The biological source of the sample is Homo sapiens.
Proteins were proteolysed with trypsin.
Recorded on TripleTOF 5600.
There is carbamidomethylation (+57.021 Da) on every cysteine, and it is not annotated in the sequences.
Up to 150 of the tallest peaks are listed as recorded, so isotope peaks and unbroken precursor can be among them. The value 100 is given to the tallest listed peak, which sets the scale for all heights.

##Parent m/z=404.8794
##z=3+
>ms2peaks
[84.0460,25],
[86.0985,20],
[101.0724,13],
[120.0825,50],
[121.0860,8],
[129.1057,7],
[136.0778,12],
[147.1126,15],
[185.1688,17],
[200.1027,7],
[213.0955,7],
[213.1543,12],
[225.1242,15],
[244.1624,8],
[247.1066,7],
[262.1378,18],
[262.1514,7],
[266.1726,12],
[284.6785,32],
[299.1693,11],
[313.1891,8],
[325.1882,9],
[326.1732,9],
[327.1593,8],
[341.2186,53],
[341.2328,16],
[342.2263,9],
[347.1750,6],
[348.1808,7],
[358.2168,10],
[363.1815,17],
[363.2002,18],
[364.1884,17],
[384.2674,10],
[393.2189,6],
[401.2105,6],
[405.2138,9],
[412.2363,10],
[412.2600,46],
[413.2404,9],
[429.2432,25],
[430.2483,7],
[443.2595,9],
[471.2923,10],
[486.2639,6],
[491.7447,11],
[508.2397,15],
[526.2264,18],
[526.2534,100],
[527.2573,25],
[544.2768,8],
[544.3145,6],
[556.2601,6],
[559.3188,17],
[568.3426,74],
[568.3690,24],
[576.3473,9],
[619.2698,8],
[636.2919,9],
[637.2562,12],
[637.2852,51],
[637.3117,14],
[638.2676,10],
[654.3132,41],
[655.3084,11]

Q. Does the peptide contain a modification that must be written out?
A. No modifications to list.

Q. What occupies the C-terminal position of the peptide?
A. Lysine, symbol K.

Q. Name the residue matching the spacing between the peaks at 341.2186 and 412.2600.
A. Measured gap 71.0414 versus residue mass 71.0371: a match to alanine (A).

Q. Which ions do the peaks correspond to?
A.
86.0985,L/I immonium
101.0724,Q immonium
120.0825,F immonium
121.0860,F immonium isotope
136.0778,Y immonium
147.1126,y(1)+
200.1027,QA internal
262.1378,y(2)+
299.1693,VQA internal
341.2186,b(3)+
363.1815,y(3)+
412.2600,b(4)+
491.7447,y(8)-H2O++
508.2397,y(4)-H2O+
526.2534,y(4)+
527.2573,y(4)+ isotope
559.3188,b(5)+
636.2919,y(5)-H2O+
637.2852,y(5)-NH3+
654.3132,y(5)+

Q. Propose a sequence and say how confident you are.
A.
#1 LVQAFQYTDK: 0.99

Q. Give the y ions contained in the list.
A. y1, y2, y3, y4 and y5.

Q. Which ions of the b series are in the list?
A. b3, b4 and b5.

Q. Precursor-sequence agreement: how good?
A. m/z (calc) = 404.8802; error = -1.9 ppm.